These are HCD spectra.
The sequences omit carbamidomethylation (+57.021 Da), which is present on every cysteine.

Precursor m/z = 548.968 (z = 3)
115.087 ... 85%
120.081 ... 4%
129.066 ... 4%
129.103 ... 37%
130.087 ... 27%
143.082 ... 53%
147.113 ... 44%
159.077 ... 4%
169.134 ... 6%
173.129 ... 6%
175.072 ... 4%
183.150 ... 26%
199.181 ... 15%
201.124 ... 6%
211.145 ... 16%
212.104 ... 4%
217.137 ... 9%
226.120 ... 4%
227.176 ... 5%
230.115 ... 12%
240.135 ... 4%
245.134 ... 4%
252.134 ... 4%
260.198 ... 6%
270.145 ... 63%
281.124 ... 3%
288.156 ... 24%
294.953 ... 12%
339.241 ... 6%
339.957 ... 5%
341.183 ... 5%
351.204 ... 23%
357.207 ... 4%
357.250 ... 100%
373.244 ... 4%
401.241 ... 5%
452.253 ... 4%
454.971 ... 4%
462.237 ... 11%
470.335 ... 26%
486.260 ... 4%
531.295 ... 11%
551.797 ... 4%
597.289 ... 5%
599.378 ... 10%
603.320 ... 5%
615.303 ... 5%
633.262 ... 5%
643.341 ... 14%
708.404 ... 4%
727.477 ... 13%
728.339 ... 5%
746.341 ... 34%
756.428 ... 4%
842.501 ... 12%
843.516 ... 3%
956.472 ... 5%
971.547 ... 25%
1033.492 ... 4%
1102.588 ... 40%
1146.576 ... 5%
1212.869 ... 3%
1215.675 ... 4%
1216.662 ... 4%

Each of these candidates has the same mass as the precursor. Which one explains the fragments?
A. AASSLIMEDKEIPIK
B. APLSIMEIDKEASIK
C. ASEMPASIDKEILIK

A; AASSLIMEDKEIPIK.

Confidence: 99%
Ions assigned:
- 357.250: y3
- 115.087: a2
- 270.145: int. SSL-H2O
- 143.082: b2
- 147.113: y1
- 1102.588: y9
- 129.103: y1-H2O
- 130.087: y1-NH3
- 470.335: y4
- 183.150: int. IP-CO
- 971.547: y8
- 288.156: int. SSL
- 211.145: int. IP
- 199.181: int. LI-CO
- 727.477: y6
- 230.115: b3
- 842.501: y7
- 599.378: y5
- 217.137: int. IM-CO
- 201.124: int. SL
- 173.129: int. SL-CO
- 260.198: y2
- 339.241: y3-H2O
- 401.241: int. SSLI
- 227.176: int. LI
- 486.260: int. DKEI
- 1215.675: y10
- 708.404: y12++
- 212.104: b3-H2O
- 245.134: int. IM
- 159.077: int. AS
- 551.797: y9++
- 175.072: int. SS